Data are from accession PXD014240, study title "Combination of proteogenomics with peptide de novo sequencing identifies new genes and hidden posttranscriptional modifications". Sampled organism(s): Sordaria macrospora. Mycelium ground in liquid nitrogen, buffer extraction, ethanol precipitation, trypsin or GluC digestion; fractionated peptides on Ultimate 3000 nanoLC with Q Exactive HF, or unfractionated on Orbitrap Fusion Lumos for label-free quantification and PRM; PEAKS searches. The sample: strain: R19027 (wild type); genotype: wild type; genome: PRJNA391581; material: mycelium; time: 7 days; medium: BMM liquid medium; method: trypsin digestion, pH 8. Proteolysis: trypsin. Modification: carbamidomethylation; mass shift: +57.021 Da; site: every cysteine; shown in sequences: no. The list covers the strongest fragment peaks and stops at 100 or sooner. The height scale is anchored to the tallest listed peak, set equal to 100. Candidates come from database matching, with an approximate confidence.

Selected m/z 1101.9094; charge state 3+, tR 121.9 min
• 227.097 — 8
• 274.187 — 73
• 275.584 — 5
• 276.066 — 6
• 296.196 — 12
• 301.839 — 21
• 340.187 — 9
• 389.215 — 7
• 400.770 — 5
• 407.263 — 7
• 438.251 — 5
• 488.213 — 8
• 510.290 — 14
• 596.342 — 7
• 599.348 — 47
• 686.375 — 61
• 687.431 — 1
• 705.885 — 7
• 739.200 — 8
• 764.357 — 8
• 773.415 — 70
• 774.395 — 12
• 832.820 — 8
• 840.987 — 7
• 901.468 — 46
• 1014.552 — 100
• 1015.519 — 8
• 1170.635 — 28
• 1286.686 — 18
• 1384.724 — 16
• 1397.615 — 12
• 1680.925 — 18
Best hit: FNPEIYSSDFLTPLPVVVDGVIQSSPIDVR
Reliability: fairly high, 90%
Mods: none
Calculated monoisotopic mass: 3302.7075 Da
Intensity explained: 78%
Bonds covered: 11 of 29
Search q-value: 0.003
Protein match: Actin-related protein 3 (SMACR_02441, A0A8S8ZND9)
Specificity: one end was not made by the enzyme
Order not fixed by the main ion series: F1-E4, I5-Y6, S7-V17, V18-D19, G20-V21, P26-I27, V29-R30
Interpreted peaks: 274.187 = y(2)+, 296.196 = internal-PVV, 340.187 = internal-PEI, 389.215 = y(3)+, 407.263 = internal-PLPV, 488.213 = b(4)+, 510.290 = internal-PVVVD, 599.348 = y(5)+, 686.375 = y(6)+, 764.357 = b(6)+, 773.415 = y(7)+, 901.468 = y(8)+, 1014.552 = y(9)+, 1170.635 = y(11)+, 1384.724 = y(13)+, 1397.615 = b(12)-NH3+